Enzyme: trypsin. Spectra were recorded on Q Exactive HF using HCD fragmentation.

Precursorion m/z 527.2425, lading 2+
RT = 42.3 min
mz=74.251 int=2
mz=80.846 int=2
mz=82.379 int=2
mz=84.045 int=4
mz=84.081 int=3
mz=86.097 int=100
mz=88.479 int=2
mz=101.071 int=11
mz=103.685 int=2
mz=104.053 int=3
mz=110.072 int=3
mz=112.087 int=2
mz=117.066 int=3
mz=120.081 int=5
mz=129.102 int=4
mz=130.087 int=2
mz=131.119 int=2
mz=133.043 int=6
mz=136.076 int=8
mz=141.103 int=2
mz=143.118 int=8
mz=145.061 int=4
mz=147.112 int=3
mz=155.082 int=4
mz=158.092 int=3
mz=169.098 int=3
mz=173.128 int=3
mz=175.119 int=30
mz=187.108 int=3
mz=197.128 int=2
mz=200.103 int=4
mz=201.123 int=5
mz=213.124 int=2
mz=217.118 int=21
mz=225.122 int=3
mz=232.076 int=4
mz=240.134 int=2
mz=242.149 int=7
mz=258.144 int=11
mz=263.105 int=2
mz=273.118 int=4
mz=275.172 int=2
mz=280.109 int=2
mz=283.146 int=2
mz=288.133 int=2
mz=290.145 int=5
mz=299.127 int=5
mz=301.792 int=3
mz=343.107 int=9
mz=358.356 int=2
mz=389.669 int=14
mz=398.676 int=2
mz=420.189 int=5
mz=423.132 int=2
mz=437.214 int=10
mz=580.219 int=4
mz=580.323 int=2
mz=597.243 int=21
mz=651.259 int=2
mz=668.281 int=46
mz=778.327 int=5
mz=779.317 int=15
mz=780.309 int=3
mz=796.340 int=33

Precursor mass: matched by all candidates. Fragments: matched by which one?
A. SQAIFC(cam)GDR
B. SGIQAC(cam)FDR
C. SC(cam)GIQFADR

Answer: B

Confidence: 99%
Peaks accounted for: 84.045 -> Q-NH3 immonium, 86.097 -> L/I immonium, 101.071 -> Q immonium, 112.087 -> R-NH3 immonium, 117.066 -> a2, 120.081 -> F immonium, 133.043 -> C(cam) immonium, 145.061 -> b2, 158.092 -> y1-NH3, 175.119 -> y1, 200.103 -> QA internal, 232.076 -> AC(cam) internal, 240.134 -> b3-H2O, 242.149 -> IQ internal, 258.144 -> b3, 263.105 -> FD internal, 273.118 -> y2-NH3, 290.145 -> y2, 299.127 -> y4++, 389.669 -> y6-H2O++, 398.676 -> y6++, 420.189 -> y3-NH3, 423.132 -> C(cam)FD internal, 437.214 -> y3, 580.219 -> y4-NH3, 597.243 -> y4, 651.259 -> y5-NH3, 668.281 -> y5, 778.327 -> y6-H2O, 779.317 -> y6-NH3, 796.340 -> y6